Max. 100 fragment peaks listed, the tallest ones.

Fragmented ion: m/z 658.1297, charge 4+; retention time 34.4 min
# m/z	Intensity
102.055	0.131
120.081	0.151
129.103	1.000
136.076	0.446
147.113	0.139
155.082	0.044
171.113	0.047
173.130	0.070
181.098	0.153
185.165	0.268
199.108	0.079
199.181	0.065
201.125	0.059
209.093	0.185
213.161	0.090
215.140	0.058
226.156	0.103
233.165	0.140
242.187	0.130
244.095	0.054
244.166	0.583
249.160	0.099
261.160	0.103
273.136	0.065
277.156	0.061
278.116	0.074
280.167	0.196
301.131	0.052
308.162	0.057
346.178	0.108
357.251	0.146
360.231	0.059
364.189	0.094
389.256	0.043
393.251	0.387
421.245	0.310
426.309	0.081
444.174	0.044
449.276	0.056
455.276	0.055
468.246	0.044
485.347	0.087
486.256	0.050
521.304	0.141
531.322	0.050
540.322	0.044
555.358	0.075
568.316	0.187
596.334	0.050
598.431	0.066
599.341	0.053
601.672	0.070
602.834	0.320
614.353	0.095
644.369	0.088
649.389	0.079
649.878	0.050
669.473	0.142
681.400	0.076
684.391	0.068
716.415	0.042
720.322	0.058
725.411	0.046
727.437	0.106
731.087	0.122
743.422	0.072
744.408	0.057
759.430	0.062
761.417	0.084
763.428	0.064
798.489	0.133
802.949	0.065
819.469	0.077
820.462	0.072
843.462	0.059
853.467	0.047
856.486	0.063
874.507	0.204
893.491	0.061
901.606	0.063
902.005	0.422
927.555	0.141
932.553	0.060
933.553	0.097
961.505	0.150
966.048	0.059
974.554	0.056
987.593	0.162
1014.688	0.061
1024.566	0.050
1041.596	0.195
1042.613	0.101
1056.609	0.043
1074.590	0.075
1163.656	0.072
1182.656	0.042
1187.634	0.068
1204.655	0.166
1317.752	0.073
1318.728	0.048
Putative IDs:
* EPVIFLKPTSSIIYNEEAIKIPK [99%]
Modified residues: none
Theoretical neutral mass: 2628.4778 Da
Precursor error: +4.5 ppm
Backbone bonds with an ion: 16 of 22
Neutral mass: 2628.490 Da
Labelled peaks: y1-H2O at 129.10; y2 at 244.17; imm. Y at 136.08; y16++ at 902.01; y10++ at 602.83; b4-H2O at 421.25; internal VI-CO at 185.17; y9 at 1041.60; b5-H2O at 568.32; b2-H2O at 209.09; y10 at 1204.66; imm. F at 120.08; y3 at 357.25; y6 at 669.47; y8 at 927.56; y9++ at 521.30; internal IF-CO at 233.17; y1 at 147.11; a1 at 102.06; internal LK at 242.19; y19+++ at 731.09; internal IF at 261.16; y2-H2O at 226.16; internal IY-CO at 249.16; internal VI at 213.16; y17+++ at 644.37; y4 at 485.35; internal AIKI at 426.31; a2 at 199.11; b6-H2O at 681.40; internal YN at 278.12; y11 at 1317.75; y16+++ at 601.67; internal SI-CO at 173.13; y10-NH3 at 1187.63; y5 at 598.43; y14++ at 802.95; y13++ at 759.43; y16-NH3++ at 893.49; internal IY at 277.16; b15-NH3++ at 843.46; internal SI at 201.13; y17++ at 966.05; internal VIF at 360.23; b3-H2O at 308.16; y8-H2O++ at 455.28; internal NE at 244.10; internal PTSSII at 599.34; internal PTSSI at 486.26; y9-NH3 at 1024.57; y15++ at 853.47; internal NEEA at 444.17; internal FLK at 389.26; b11-NH3 at 1182.66

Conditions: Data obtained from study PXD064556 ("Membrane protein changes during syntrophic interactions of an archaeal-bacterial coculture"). Species listed for the study: Nitratidesulfovibrio vulgaris str. Hildenborough and Methanococcus maripaludis S2. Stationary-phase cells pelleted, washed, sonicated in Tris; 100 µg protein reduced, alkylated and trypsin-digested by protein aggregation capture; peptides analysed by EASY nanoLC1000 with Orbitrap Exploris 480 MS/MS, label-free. Conditions of this sample: treatment: monoculture; material: whole cells; medium: CCMA medium, anaerobic, 37 °C; time: stationary phase. Proteolysis: trypsin. MS instrument: Orbitrap Exploris 480 | fragmentation: HCD.